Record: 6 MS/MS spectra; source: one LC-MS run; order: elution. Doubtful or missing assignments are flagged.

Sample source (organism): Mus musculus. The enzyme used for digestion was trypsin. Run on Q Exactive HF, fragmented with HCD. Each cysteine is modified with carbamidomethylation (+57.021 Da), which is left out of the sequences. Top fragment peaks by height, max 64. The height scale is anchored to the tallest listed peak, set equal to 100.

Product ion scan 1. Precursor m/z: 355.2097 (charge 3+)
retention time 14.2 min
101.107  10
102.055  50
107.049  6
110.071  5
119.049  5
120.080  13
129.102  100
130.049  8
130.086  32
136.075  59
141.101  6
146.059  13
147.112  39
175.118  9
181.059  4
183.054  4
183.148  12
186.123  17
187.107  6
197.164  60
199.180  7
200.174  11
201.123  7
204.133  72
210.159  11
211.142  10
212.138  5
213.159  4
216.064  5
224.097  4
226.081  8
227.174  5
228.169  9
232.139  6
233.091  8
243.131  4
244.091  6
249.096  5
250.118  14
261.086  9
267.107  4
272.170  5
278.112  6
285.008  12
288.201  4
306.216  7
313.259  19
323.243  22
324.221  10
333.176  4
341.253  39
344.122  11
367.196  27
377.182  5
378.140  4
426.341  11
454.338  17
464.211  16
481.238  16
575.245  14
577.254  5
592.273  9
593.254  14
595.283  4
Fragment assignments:
147.11 → y1
204.13 → y2
367.20 → y3
481.24 → y4
228.17 → b2
341.25 → b3
454.34 → b4
129.10 → y1-H2O
130.09 → y1-NH3
186.12 → y2-H2O
187.11 → y2-NH3
464.21 → y4-NH3
592.27 → y5-H2O
593.25 → y5-NH3
210.16 → b2-H2O
211.14 → b2-NH3
323.24 → b3-H2O
101.11 → a1
200.17 → a2
313.26 → a3
426.34 → a4
199.18 → int LL-CO
213.16 → int VL
226.08 → int EN-H2O
227.17 → int LL
243.13 → int LE
244.09 → int EN
250.12 → int NY-CO
278.11 → int NY
102.06 → Imm-E
136.08 → Imm-Y
Possible peptides:
1. KVLLENYGK (confidence 0.99)

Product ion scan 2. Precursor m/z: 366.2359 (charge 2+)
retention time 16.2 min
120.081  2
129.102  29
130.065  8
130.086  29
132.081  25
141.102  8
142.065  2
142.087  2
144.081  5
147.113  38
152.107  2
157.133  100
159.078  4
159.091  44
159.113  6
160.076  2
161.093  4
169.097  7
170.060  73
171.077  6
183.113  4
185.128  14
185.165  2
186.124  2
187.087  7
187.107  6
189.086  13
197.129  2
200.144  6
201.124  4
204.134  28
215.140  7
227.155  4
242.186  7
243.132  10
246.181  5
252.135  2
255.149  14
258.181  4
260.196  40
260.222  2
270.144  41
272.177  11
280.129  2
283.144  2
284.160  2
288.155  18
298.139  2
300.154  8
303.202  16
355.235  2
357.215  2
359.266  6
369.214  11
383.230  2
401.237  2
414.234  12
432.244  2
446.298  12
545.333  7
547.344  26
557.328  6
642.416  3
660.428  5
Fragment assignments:
147.11 → y1
260.20 → y2
359.27 → y3
446.30 → y4
547.34 → y5
660.43 → y6
185.13 → b2
129.10 → y1-H2O
130.09 → y1-NH3
242.19 → y2-H2O
215.14 → y4-NH3^2
642.42 → y6-H2O
157.13 → a2
258.18 → a3
270.14 → int TSV-H2O
288.16 → int TSV
401.24 → int LTSV
Possible peptides:
1. ALTSVLK (confidence 0.99)

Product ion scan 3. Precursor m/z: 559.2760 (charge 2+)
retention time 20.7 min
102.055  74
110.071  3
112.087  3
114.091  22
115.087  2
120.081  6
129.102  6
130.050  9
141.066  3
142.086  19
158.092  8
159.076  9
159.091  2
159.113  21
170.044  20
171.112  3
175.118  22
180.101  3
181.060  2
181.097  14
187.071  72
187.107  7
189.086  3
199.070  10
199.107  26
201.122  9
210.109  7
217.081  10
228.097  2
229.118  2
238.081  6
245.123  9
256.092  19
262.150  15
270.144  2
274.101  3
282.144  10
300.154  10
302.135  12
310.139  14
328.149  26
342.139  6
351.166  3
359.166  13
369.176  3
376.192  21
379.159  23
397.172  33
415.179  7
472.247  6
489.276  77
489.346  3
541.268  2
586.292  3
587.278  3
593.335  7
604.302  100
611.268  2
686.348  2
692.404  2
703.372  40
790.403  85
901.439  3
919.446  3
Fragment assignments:
175.12 → y1
262.15 → y2
376.19 → y3
489.28 → y4
604.30 → y5
703.37 → y6
790.40 → y7
919.45 → y8
142.09 → b1
199.11 → b2
328.15 → b3
415.18 → b4
158.09 → y1-NH3
245.12 → y2-NH3
359.17 → y3-NH3
472.25 → y4-NH3
586.29 → y5-H2O
587.28 → y5-NH3
686.35 → y6-NH3
901.44 → y8-H2O
181.10 → b2-H2O
310.14 → b3-H2O
397.17 → b4-H2O
611.27 → b6-H2O
114.09 → a1
171.11 → a2
300.15 → a3
159.08 → int GE-CO
159.11 → int SV-CO
187.07 → int GE
187.11 → int SV
189.09 → int ES-CO
199.07 → int ES-H2O
201.12 → int DL-CO
217.08 → int ES
229.12 → int DL
256.09 → int GES-H2O
274.10 → int GES
302.14 → int SVD
102.06 → Imm-E
112.09 → Imm-R-NH3
Possible peptides:
1. [Formyl]-LGESVDLNSR (confidence 0.90)

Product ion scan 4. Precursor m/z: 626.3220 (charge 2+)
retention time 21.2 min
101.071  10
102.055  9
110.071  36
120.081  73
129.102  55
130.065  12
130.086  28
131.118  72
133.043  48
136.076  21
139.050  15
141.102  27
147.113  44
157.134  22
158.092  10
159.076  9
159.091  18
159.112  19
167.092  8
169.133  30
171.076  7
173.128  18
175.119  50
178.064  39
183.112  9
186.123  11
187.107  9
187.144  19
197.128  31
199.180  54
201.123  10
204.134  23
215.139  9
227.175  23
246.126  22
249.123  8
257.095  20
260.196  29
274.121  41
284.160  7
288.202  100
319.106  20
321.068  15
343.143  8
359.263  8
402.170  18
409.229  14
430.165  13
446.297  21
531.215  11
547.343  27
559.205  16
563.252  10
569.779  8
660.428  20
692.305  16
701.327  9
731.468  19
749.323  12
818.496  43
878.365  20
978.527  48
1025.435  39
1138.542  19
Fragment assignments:
147.11 → y1
260.20 → y2
359.26 → y3
446.30 → y4
547.34 → y5
660.43 → y6
731.47 → y7
818.50 → y8
978.53 → y9
569.78 → y10^2
274.12 → b2
129.10 → y1-H2O
130.09 → y1-NH3
246.13 → a2
319.11 → int CSA
133.04 → Imm-C(cam)
Possible peptides:
1. ICCSALTSVLK (confidence 0.99)

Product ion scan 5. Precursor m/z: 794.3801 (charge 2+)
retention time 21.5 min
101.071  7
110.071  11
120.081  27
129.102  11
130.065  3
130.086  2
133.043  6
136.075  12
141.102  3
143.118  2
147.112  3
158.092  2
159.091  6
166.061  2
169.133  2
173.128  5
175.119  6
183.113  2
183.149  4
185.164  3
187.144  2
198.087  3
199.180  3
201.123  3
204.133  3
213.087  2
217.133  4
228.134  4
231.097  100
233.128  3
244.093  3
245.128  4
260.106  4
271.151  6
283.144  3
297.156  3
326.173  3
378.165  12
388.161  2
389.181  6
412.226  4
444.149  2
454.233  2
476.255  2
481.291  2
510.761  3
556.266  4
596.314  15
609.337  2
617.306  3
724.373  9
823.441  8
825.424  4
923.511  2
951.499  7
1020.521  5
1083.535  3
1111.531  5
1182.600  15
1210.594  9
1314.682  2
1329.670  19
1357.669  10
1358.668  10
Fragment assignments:
231.10 → y2
378.17 → y3
271.15 → b3
481.29 → b5
596.31 → b6
724.37 → b7
823.44 → b8
412.23 → b8^2
951.50 → b9
476.26 → b9^2
1111.53 → b10
556.27 → b10^2
1210.59 → b11
1357.67 → b12
213.09 → y2-H2O
1083.54 → a10
1182.60 → a11
1329.67 → a12
217.13 → int FP-CO
228.13 → int QV
244.09 → int DQ
245.13 → int FP
260.11 → int CV
326.17 → int PLD
101.07 → Imm-Q
120.08 → Imm-F
133.04 → Imm-C(cam)
1358.67 → b12 13C
Possible peptides:
1. GGRPLDQVQCVFPD (confidence 0.99)

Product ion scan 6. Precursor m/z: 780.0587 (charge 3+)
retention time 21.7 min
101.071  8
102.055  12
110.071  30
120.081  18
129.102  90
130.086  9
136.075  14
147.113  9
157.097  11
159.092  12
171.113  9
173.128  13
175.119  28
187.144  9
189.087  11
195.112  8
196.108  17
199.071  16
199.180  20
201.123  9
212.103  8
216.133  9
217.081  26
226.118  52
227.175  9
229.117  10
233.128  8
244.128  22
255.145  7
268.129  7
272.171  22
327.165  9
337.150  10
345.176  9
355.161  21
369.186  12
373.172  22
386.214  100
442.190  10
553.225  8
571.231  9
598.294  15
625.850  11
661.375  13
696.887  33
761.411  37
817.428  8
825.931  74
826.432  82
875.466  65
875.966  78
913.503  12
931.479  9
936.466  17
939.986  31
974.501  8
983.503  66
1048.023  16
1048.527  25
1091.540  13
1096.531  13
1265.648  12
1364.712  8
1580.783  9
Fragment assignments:
175.12 → y1
272.17 → y2
386.21 → y3
598.29 → y5
625.85 → y11^2
661.38 → y12^2
696.89 → y13^2
761.41 → y14^2
825.93 → y15^2
875.47 → y16^2
939.99 → y17^2
983.50 → y18^2
1048.02 → y19^2
1091.54 → y20^2
244.13 → b2
373.17 → b3
255.15 → y2-NH3
369.19 → y3-NH3
936.47 → y8-NH3
931.48 → y17-NH3^2
974.50 → y18-H2O^2
226.12 → b2-H2O
355.16 → b3-H2O
442.19 → b4-H2O
571.23 → b5-H2O
129.10 → a1
216.13 → a2
345.18 → a3
189.09 → int SE-CO
199.07 → int SE-H2O
199.18 → int II-CO
201.12 → int EV-CO
212.10 → int NP
217.08 → int SE
227.18 → int II
229.12 → int EV
101.07 → Imm-Q
102.06 → Imm-E
826.43 → y15^2 13C
875.97 → y16^2 13C
1048.53 → y19^2 13C
Possible peptides:
1. K[Formyl]SESEVEEAAAIIAQRPDNPR (confidence 0.55)
2. [Formyl]-KSESEVEEAAAIIAQRPDNPR (confidence 0.30)